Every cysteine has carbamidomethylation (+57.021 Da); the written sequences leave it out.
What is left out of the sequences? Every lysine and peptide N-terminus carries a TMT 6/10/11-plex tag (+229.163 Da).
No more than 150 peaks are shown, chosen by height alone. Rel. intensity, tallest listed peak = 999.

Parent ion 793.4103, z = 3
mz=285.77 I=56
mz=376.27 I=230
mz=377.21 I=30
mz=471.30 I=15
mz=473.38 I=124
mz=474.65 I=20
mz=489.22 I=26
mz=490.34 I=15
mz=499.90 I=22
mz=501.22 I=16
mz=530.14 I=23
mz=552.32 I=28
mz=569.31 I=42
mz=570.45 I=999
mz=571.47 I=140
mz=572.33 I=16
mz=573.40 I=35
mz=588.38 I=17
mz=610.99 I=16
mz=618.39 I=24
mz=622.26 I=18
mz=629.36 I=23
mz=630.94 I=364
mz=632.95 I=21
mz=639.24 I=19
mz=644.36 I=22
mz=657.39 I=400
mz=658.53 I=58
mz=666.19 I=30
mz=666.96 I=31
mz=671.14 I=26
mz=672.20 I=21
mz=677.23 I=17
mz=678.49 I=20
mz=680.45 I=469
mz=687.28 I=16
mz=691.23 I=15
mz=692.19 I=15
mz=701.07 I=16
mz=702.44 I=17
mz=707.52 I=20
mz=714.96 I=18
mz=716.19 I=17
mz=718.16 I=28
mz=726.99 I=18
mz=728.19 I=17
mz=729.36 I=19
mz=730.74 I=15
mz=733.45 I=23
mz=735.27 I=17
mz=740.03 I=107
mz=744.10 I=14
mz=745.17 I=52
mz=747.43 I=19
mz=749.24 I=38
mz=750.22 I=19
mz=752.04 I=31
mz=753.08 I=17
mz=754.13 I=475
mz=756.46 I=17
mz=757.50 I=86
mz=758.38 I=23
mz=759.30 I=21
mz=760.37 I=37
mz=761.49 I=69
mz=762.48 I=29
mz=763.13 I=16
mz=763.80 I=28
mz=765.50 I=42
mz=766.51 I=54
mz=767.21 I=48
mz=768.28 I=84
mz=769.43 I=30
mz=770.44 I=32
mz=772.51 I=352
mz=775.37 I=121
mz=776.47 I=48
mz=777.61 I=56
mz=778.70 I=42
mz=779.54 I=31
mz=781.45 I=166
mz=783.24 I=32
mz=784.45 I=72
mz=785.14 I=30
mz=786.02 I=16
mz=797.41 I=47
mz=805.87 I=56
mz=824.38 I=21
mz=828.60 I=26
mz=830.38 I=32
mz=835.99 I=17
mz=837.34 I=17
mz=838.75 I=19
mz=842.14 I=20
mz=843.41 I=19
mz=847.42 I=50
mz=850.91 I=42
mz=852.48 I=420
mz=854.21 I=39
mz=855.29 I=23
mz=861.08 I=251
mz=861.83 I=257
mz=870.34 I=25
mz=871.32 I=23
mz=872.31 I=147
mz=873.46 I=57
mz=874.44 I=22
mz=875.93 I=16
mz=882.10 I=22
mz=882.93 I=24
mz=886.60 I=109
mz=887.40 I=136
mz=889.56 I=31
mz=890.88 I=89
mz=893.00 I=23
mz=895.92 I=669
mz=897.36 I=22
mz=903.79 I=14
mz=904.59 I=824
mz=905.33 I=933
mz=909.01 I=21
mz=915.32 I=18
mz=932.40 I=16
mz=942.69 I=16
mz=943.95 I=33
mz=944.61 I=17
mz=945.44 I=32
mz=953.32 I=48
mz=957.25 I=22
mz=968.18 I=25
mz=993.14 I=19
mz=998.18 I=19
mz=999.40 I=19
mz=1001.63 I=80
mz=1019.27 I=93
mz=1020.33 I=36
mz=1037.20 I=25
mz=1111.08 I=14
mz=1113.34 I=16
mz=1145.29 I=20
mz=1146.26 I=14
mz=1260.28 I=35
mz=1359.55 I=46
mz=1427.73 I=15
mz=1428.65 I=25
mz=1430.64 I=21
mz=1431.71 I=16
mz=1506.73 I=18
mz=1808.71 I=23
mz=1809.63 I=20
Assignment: YHNQPEFDVFSQSPPK [very strong, 99%]
PTMs: only the fixed ones
Calculated mass: 2377.2108 Da
Error: -0.7 ppm
Matched intensity: 58%
Bond coverage: 10 of 15
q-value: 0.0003
Order taken from the database: Y1-N3, P5-D8
Annotated peaks: y1 (376.27) | y1 13C (377.21) | y2 (473.38) | y3-H2O (552.32) | y3 (570.45) | y3 13C (571.47) | b8^2 (630.94) | b3 (644.36) | y4 (657.39) | y4 13C (658.53) | b9^2 (680.45) | b10^2 (754.13) | y5-NH3 (768.28) | y5-NH3 13C (769.43) | b4 (772.51) | b11^2 (797.41) | b12-H2O^2 or b5-NH3 (852.48) | b12^2 (861.83) | y6 (872.31) | y6 13C (873.46) | b13-H2O^2 (895.92) | b13^2 (905.33) | y7-H2O (1001.63) | y7 (1019.27) | y7 13C (1020.33) | b9 (1359.55) | b13 (1808.71) | b13 13C (1809.63)

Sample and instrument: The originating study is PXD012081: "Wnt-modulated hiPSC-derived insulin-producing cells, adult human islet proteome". The sample analysed here came from Homo sapiens. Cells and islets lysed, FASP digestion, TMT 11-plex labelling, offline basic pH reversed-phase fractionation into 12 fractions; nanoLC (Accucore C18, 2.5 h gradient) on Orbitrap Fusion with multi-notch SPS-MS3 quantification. Recorded for this sample: run type: fraction series; material: hiPSC-derived pancreatic endocrine cells and adult pancreatic islets (mixed in TMT pool); extract: basic pH reversed-phase peptide fraction. Cleaved with trypsin. Instrument: Orbitrap Fusion, CID. Fragment masses are of low resolution, good to about 0.5 m/z.